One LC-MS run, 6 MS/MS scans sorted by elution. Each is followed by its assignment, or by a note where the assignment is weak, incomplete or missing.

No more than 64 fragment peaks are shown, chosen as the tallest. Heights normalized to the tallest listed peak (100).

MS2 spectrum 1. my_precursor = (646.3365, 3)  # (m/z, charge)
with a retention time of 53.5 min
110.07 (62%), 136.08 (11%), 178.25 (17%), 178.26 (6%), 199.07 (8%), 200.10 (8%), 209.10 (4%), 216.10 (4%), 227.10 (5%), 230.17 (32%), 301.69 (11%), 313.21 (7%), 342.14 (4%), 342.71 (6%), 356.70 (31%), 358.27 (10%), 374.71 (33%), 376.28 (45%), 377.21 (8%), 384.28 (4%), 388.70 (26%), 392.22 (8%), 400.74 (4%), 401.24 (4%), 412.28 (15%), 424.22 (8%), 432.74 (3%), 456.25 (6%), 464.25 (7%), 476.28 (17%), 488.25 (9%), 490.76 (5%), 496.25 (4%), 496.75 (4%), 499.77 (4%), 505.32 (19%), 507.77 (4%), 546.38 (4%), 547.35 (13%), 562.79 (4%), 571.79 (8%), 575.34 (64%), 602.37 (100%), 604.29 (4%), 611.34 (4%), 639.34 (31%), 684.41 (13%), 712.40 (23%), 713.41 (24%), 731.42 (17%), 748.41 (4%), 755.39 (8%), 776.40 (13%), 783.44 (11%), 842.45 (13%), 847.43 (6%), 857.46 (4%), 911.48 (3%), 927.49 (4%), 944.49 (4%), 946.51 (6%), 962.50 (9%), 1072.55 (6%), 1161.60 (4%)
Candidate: unassigned

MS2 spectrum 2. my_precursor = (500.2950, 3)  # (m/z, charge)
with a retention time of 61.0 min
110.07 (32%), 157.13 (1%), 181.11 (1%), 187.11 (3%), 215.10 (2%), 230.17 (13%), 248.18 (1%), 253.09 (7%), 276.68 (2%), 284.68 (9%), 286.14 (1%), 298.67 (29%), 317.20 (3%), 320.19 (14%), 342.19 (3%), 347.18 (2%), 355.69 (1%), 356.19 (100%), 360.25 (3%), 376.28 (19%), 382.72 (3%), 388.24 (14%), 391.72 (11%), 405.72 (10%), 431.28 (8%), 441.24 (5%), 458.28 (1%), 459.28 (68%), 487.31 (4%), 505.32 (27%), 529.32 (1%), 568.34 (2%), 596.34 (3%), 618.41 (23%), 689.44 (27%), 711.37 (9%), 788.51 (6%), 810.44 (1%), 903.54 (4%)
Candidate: [+229.1629]-SAAHDVALEK[+229.1629]
Estimated probability: 99%
Marked peaks:
110.07 (32%) immonium H, 157.13 (1%) unassigned, 181.11 (1%) unassigned, 187.11 (3%) int(DV-28), 215.10 (2%) int(DV), 230.17 (13%) intact tag, 248.18 (1%) unassigned, 253.09 (7%) int(HD), 276.68 (2%) unassigned, 284.68 (9%) unassigned, 286.14 (1%) int(DVA), 298.67 (29%) b4^2, 317.20 (3%) b1, 320.19 (14%) unassigned, 342.19 (3%) unassigned, 347.18 (2%) b5-18^2, 355.69 (1%) unassigned, 356.19 (100%) b5^2, 360.25 (3%) a2, 376.28 (19%) y1, 382.72 (3%) unassigned, 388.24 (14%) b2, 391.72 (11%) unassigned, 405.72 (10%) b6^2, 431.28 (8%) a3, 441.24 (5%) b7^2, 458.28 (1%) unassigned, 459.28 (68%) b3, 487.31 (4%) y2-18, 505.32 (27%) y2, 529.32 (1%) unassigned, 568.34 (2%) a4, 596.34 (3%) b4, 618.41 (23%) y3, 689.44 (27%) y4, 711.37 (9%) b5, 788.51 (6%) y5, 810.44 (1%) b6, 903.54 (4%) y6

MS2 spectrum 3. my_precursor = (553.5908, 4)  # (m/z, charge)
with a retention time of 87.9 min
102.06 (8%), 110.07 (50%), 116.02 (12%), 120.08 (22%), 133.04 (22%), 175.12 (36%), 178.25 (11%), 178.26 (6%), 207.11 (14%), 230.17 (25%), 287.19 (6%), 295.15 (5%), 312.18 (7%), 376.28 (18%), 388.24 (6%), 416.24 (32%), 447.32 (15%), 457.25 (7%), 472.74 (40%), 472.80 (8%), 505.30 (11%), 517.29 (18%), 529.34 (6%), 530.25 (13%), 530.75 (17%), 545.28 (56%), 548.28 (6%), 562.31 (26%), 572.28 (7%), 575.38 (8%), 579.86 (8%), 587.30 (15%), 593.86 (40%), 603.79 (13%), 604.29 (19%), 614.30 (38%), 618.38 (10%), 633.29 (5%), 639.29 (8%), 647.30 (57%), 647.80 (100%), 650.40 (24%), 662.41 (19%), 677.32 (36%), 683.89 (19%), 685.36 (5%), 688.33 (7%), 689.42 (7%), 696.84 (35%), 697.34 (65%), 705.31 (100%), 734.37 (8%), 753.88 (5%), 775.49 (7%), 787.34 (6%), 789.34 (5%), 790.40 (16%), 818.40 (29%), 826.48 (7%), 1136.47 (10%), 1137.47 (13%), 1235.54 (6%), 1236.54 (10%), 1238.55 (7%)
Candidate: [+229.1629]-LK[+229.1629]DELELHLSQAK[+229.1629]
Estimated probability: 99%
Marked peaks:
102.06 (8%) immonium E, 110.07 (50%) immonium H, 116.02 (12%) unassigned, 120.08 (22%) unassigned, 133.04 (22%) unassigned, 175.12 (36%) unassigned, 178.25 (11%) unassigned, 178.26 (6%) unassigned, 207.11 (14%) unassigned, 230.17 (25%) intact tag, 287.19 (6%) unassigned, 295.15 (5%) unassigned, 312.18 (7%) unassigned, 376.28 (18%) y1, 388.24 (6%) unassigned, 416.24 (32%) unassigned, 447.32 (15%) y2, 457.25 (7%) unassigned, 472.74 (40%) unassigned, 472.80 (8%) b4^2, 505.30 (11%) unassigned, 517.29 (18%) unassigned, 529.34 (6%) b5^2, 530.25 (13%) unassigned, 530.75 (17%) unassigned, 545.28 (56%) unassigned, 548.28 (6%) unassigned, 562.31 (26%) unassigned, 572.28 (7%) unassigned, 575.38 (8%) y3, 579.86 (8%) unassigned, 587.30 (15%) unassigned, 593.86 (40%) b6^2, 603.79 (13%) unassigned, 604.29 (19%) unassigned, 614.30 (38%) unassigned, 618.38 (10%) unassigned, 633.29 (5%) unassigned, 639.29 (8%) unassigned, 647.30 (57%) unassigned, 647.80 (100%) unassigned, 650.40 (24%) b7^2, 662.41 (19%) y4, 677.32 (36%) unassigned, 683.89 (19%) unassigned, 685.36 (5%) unassigned, 688.33 (7%) unassigned, 689.42 (7%) unassigned, 696.84 (35%) unassigned, 697.34 (65%) unassigned, 705.31 (100%) unassigned, 734.37 (8%) unassigned, 753.88 (5%) unassigned, 775.49 (7%) y5, 787.34 (6%) unassigned, 789.34 (5%) unassigned, 790.40 (16%) unassigned, 818.40 (29%) unassigned, 826.48 (7%) unassigned, 1136.47 (10%) unassigned, 1137.47 (13%) unassigned, 1235.54 (6%) unassigned, 1236.54 (10%) unassigned, 1238.55 (7%) unassigned

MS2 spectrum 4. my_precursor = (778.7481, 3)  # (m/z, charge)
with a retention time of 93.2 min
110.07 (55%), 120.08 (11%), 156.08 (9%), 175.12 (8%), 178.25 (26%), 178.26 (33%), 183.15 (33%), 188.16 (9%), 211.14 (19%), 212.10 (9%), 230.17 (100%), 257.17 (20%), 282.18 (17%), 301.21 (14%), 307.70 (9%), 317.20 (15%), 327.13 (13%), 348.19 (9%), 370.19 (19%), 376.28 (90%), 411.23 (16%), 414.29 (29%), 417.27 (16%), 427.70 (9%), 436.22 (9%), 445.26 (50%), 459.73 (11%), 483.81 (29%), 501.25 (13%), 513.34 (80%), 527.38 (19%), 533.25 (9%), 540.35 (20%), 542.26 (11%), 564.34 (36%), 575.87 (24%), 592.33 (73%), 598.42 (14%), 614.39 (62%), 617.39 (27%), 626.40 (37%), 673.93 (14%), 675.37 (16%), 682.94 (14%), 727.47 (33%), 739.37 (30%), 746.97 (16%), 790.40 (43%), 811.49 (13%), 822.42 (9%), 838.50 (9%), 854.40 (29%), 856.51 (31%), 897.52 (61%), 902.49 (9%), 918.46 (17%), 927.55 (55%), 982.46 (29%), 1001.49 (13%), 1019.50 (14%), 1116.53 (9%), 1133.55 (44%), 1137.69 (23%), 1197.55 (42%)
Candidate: [+229.1629]-SQFM[+15.9949]DQTNPLAELTHK[+229.1629]
Estimated probability: 99%
Marked peaks:
110.07 (55%) immonium H, 120.08 (11%) immonium F, 156.08 (9%) unassigned, 175.12 (8%) unassigned, 178.25 (26%) unassigned, 178.26 (33%) unassigned, 183.15 (33%) int(PL-28), 188.16 (9%) unassigned, 211.14 (19%) int(PL), 212.10 (9%) int(NP), 230.17 (100%) intact tag, 257.17 (20%) y2^2, 282.18 (17%) int(PLA), 301.21 (14%) unassigned, 307.70 (9%) y3^2, 317.20 (15%) b1, 327.13 (13%) unassigned, 348.19 (9%) unassigned, 370.19 (19%) unassigned, 376.28 (90%) y1, 411.23 (16%) int(PLAE), 414.29 (29%) unassigned, 417.27 (16%) a2, 427.70 (9%) unassigned, 436.22 (9%) unassigned, 445.26 (50%) b2, 459.73 (11%) unassigned, 483.81 (29%) unassigned, 501.25 (13%) unassigned, 513.34 (80%) y2, 527.38 (19%) unassigned, 533.25 (9%) unassigned, 540.35 (20%) unassigned, 542.26 (11%) unassigned, 564.34 (36%) a3, 575.87 (24%) unassigned, 592.33 (73%) b3, 598.42 (14%) unassigned, 614.39 (62%) y3, 617.39 (27%) unassigned, 626.40 (37%) unassigned, 673.93 (14%) unassigned, 675.37 (16%) b4-64, 682.94 (14%) unassigned, 727.47 (33%) y4, 739.37 (30%) b4, 746.97 (16%) unassigned, 790.40 (43%) b5-64, 811.49 (13%) unassigned, 822.42 (9%) unassigned, 838.50 (9%) y5-18, 854.40 (29%) b5, 856.51 (31%) y5, 897.52 (61%) unassigned, 902.49 (9%) unassigned, 918.46 (17%) b6-64, 927.55 (55%) y6, 982.46 (29%) b6, 1001.49 (13%) unassigned, 1019.50 (14%) b7-64, 1116.53 (9%) unassigned, 1133.55 (44%) b8-64, 1137.69 (23%) y8, 1197.55 (42%) b8

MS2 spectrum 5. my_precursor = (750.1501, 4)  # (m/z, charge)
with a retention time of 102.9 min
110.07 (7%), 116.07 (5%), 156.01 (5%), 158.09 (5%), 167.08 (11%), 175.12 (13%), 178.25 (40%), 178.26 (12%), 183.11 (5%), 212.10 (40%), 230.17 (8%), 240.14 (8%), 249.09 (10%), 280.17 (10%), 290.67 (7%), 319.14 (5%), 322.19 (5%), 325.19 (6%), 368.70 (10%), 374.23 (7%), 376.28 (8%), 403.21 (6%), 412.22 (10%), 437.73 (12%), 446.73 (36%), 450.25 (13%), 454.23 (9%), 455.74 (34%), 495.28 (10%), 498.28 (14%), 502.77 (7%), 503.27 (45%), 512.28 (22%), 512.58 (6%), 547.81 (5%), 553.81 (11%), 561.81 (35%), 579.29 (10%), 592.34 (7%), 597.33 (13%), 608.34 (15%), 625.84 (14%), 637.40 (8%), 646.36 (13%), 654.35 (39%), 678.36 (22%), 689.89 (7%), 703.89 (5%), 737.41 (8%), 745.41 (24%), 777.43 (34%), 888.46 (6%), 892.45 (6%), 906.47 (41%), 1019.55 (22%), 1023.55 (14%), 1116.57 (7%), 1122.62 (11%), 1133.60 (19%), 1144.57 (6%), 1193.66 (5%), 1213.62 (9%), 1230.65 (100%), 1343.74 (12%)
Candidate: [+229.1629]-QPH[+15.9949]QSSIVAGGVTM[+15.9949]LPNIEVVEQFR
Estimated probability: 30%
Other possibilities: [+229.1629]-QP[+15.9949]HQSSIVAGGVTM[+15.9949]LPNIEVVEQFR, 25%
The doubt is over which residue is modified.
Marked peaks (top candidate):
110.07 (7%) immonium H, 116.07 (5%) unassigned, 156.01 (5%) unassigned, 158.09 (5%) y1-17, 167.08 (11%) unassigned, 175.12 (13%) y1, 178.25 (40%) unassigned, 178.26 (12%) unassigned, 183.11 (5%) unassigned, 212.10 (40%) int(PN), 230.17 (8%) intact tag, 240.14 (8%) unassigned, 249.09 (10%) int(TM[+15.9949]), 280.17 (10%) unassigned, 290.67 (7%) unassigned, 319.14 (5%) unassigned, 322.19 (5%) y2, 325.19 (6%) int(LPN), 368.70 (10%) b4^2, 374.23 (7%) unassigned, 376.28 (8%) unassigned, 403.21 (6%) b5-18^2, 412.22 (10%) b5^2, 437.73 (12%) unassigned, 446.73 (36%) b6-18^2, 450.25 (13%) y3, 454.23 (9%) int(PNIE), 455.74 (34%) b6^2, 495.28 (10%) unassigned, 498.28 (14%) unassigned, 502.77 (7%) unassigned, 503.27 (45%) b7-18^2, 512.28 (22%) b7^2, 512.58 (6%) unassigned, 547.81 (5%) unassigned, 553.81 (11%) unassigned, 561.81 (35%) b8^2, 579.29 (10%) y4, 592.34 (7%) unassigned, 597.33 (13%) b9^2, 608.34 (15%) b3, 625.84 (14%) b10^2, 637.40 (8%) unassigned, 646.36 (13%) unassigned, 654.35 (39%) b11^2, 678.36 (22%) y5, 689.89 (7%) unassigned, 703.89 (5%) b12^2, 737.41 (8%) unassigned, 745.41 (24%) b13-18^2, 777.43 (34%) y6, 888.46 (6%) y7-18, 892.45 (6%) b6-18, 906.47 (41%) y7, 1019.55 (22%) y8, 1023.55 (14%) b7, 1116.57 (7%) y9-17, 1122.62 (11%) b8, 1133.60 (19%) y9, 1144.57 (6%) unassigned, 1193.66 (5%) b9, 1213.62 (9%) y10-17, 1230.65 (100%) y10, 1343.74 (12%) y11

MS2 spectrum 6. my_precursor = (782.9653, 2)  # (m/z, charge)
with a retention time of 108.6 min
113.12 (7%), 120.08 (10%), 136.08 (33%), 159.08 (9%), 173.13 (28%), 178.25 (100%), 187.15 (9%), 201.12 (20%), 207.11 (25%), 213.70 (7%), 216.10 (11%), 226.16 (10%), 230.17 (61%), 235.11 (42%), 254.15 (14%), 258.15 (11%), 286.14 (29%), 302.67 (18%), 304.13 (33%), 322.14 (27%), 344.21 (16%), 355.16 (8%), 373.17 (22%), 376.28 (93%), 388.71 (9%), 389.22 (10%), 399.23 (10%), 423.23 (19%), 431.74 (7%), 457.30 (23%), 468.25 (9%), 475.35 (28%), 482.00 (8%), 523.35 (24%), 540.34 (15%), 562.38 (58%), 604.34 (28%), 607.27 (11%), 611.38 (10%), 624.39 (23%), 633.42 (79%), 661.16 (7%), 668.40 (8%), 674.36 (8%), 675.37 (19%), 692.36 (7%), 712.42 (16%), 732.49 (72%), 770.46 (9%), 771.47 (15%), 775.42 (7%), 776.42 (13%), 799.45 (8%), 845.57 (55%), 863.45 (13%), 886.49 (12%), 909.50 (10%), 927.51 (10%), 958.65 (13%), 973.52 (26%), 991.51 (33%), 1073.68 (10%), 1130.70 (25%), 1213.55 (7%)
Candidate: YASIGDIIVASVK[+229.1629]
Estimated probability: 99%
Marked peaks:
113.12 (7%) unassigned, 120.08 (10%) unassigned, 136.08 (33%) immonium Y, 159.08 (9%) int(AS), 173.13 (28%) int(SI-28), 178.25 (100%) unassigned, 187.15 (9%) unassigned, 201.12 (20%) int(SI), 207.11 (25%) a2, 213.70 (7%) unassigned, 216.10 (11%) unassigned, 226.16 (10%) unassigned, 230.17 (61%) intact tag, 235.11 (42%) b2, 254.15 (14%) unassigned, 258.15 (11%) int(SIG), 286.14 (29%) int(IGD), 302.67 (18%) unassigned, 304.13 (33%) b3-18, 322.14 (27%) b3, 344.21 (16%) unassigned, 355.16 (8%) unassigned, 373.17 (22%) int(SIGD), 376.28 (93%) y1, 388.71 (9%) unassigned, 389.22 (10%) unassigned, 399.23 (10%) int(IGDI), 423.23 (19%) unassigned, 431.74 (7%) unassigned, 457.30 (23%) unassigned, 468.25 (9%) unassigned, 475.35 (28%) y2, 482.00 (8%) unassigned, 523.35 (24%) unassigned, 540.34 (15%) unassigned, 562.38 (58%) y3, 604.34 (28%) unassigned, 607.27 (11%) b6, 611.38 (10%) unassigned, 624.39 (23%) unassigned, 633.42 (79%) y4, 661.16 (7%) unassigned, 668.40 (8%) unassigned, 674.36 (8%) unassigned, 675.37 (19%) unassigned, 692.36 (7%) unassigned, 712.42 (16%) unassigned, 732.49 (72%) y5, 770.46 (9%) unassigned, 771.47 (15%) unassigned, 775.42 (7%) unassigned, 776.42 (13%) unassigned, 799.45 (8%) unassigned, 845.57 (55%) y6, 863.45 (13%) unassigned, 886.49 (12%) unassigned, 909.50 (10%) unassigned, 927.51 (10%) unassigned, 958.65 (13%) y7, 973.52 (26%) unassigned, 991.51 (33%) unassigned, 1073.68 (10%) y8, 1130.70 (25%) y9, 1213.55 (7%) unassigned

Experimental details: The material is from Desulfitobacterium hafniense DCB-2. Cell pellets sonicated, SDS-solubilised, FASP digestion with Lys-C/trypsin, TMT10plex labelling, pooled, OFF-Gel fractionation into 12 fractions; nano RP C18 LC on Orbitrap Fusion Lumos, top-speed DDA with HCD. Experimental condition: strain: DCB-2; material: cells; extract: OFF-Gel peptide fraction; fraction: 05. Digestion of the proteins employed trypsin. Which instrument and fragmentation? Orbitrap Fusion Lumos and HCD.